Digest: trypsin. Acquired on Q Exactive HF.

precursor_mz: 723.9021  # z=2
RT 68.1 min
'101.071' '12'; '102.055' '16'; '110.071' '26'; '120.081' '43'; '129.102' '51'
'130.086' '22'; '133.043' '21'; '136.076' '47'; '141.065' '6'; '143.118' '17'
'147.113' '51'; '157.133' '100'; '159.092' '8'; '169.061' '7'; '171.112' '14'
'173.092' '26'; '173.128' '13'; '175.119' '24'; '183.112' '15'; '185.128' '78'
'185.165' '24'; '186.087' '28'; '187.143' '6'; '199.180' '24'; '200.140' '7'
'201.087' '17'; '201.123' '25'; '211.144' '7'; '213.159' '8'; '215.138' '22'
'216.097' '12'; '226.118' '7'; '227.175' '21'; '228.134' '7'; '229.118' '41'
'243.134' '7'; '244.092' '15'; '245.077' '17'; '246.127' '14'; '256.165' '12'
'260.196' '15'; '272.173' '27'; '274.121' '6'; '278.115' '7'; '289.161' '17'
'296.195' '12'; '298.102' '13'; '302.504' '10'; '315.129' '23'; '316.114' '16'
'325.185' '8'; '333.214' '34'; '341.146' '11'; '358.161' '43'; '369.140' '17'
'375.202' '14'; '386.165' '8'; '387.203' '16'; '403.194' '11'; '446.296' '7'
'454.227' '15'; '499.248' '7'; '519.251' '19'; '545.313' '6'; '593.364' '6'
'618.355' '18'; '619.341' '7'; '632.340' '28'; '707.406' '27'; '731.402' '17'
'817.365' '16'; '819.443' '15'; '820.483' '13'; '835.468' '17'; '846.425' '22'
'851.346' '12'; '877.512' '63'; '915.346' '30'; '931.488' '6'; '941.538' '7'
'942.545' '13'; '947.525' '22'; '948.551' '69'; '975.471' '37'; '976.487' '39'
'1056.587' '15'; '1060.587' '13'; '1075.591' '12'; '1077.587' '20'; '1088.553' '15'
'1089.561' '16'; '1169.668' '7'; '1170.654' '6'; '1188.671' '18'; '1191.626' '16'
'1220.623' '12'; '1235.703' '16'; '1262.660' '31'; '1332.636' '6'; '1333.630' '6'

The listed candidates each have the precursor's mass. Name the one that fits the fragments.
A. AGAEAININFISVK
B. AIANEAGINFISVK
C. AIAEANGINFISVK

(B)
b and y ions matched in the spectrum: 6 for A, 14 for B and 11 for C.

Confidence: firm, 99%
Annotated peaks: {"102.055": "imm E", "120.081": "imm F", "129.102": "y1-18", "130.086": "y1-17", "147.113": "y1", "157.133": "a2", "185.128": "b2", "256.165": "b3", "315.129": "int ANE", "333.214": "y3", "375.202": "int INF", "386.165": "int ANEA", "446.296": "y4", "499.248": "b5", "593.364": "y5", "707.406": "y6", "820.483": "y7", "877.512": "y8", "948.551": "y9", "1077.587": "y10", "1191.626": "y11", "1262.660": "y12"}
Apparently also in the isolation window: IDEIEDVLTENR, charge 2, m/z 723.36; its peaks: y1 175.119, b2 229.118, y2 289.161, b3 358.161, y4 519.251, y6 731.402, y7 846.425, y8 975.471, y9 1088.553